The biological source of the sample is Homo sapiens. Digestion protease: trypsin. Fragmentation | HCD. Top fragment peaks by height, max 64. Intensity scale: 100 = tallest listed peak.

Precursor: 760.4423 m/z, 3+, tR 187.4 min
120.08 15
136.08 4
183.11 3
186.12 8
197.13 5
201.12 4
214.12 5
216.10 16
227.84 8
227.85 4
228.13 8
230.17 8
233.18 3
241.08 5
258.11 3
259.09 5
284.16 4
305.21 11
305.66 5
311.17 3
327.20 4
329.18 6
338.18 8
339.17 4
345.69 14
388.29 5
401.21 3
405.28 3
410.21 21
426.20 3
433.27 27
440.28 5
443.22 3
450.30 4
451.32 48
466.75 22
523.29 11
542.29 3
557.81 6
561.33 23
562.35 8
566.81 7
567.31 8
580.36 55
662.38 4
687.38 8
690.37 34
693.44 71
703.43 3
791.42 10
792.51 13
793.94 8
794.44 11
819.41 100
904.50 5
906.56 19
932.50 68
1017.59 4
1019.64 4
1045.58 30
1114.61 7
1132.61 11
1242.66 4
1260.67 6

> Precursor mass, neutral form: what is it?
Mass (neutral) 2278.305 Da, computed as (m/z − 1.00728) × 3.

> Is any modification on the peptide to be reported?
Yes, the peptide has a TMTpro tag on the N-terminus and a TMTpro tag on K14.

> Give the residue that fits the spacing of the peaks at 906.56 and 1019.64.
Here the gap is 113.08, a match for leucine or isoleucine (L/I) with its residue mass of 113.08.

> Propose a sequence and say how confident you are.
[+304.2071]-QQEELLSQLNVLEK[+304.2071] 99%

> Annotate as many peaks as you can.
internal LS-H2O (183.11), internal NV-CO (186.12), internal LS (201.12), internal NV (214.12), internal SQ (216.10), internal LN (228.13), internal EE-H2O (241.08), internal QE (258.11), internal EE (259.09), cleaved tag (305.21), internal LSQ-H2O (311.17), internal LNV (327.20), internal LSQ (329.18), a1+ (405.28), b1+ (433.27), internal SQLN (443.22), y1+ (451.32), b2+ (561.33), y2-H2O+ (562.35), y2+ (580.36), a3+ (662.38), b3+ (690.37), y3+ (693.44), a4+ (791.42), y4+ (792.51), b4+ (819.41), a5+ (904.50), y5+ (906.56), b5+ (932.50), a6+ (1017.59), y6+ (1019.64), b6+ (1045.58), b7-H2O+ (1114.61), b7+ (1132.61), b8-H2O+ (1242.66), b8+ (1260.67)